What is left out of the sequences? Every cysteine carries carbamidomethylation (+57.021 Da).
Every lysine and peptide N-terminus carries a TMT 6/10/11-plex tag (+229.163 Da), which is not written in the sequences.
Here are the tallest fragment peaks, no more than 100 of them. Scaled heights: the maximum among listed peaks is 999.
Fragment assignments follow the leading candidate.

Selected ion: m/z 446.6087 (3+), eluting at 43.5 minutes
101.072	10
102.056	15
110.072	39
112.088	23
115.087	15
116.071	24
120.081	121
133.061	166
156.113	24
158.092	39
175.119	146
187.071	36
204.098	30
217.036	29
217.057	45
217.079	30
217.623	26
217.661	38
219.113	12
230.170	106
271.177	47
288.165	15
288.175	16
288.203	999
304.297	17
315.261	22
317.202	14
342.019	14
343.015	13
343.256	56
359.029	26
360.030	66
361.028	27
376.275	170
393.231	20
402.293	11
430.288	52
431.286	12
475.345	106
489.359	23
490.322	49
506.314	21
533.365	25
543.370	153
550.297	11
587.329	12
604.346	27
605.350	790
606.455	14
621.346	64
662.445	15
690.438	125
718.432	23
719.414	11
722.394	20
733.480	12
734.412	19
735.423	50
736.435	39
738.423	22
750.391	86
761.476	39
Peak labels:
376.275	y1
475.345	y2
393.231	b1
506.314	b2
621.346	b3
750.391	b4
722.394	a4
102.056	immonium E
230.170	cleaved tag
Suggested sequence: YLDEIVK
Reliability: good
Chemical formula: C57[13C]8H106N10[15N]2O17
Calculated monoisotopic mass: 1336.8008 Da
Mass error: +2.6 ppm
Intensity explained: 14%
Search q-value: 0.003
Taxon: Rattus norvegicus
Residues whose order the peaks leave open: none

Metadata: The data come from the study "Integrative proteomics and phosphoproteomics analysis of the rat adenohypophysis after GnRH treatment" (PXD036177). Sample origin: Rattus norvegicus. Recorded for this sample: material: adenohypophysis; multiplexed conditions: negative control and GnRH (gonadorelin) treated. The enzyme used for digestion was trypsin. Precursors were fragmented using HCD; instrument: Q Exactive HF.